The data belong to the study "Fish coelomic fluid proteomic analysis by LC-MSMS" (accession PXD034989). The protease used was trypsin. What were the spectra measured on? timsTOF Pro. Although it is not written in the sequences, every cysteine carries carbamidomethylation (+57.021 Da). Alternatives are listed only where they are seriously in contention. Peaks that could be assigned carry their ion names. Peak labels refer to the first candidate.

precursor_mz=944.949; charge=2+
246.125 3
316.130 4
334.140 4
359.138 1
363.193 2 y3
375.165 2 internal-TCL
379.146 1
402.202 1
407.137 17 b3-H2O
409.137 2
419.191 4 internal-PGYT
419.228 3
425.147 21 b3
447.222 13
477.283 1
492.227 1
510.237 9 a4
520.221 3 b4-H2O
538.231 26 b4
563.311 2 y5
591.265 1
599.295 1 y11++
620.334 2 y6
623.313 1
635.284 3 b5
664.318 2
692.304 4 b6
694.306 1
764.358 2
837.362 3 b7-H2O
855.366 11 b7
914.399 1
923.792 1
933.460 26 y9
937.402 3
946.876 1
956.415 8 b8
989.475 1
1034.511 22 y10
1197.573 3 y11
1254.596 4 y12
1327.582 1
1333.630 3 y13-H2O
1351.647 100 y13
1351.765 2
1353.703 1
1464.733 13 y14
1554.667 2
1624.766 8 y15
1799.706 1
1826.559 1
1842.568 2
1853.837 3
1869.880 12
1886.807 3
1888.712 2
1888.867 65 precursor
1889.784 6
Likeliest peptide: YTCLPGYTPSEGSLTSR, very likely
PTMs: only the fixed ones | Monoisotopic mass: 1887.8673 Da | Bond coverage: 10 of 16 | Observed mass: 1887.883 Da | Stretches of unproven order: Y1-T2, P9-E11, S13-L14, T15-R17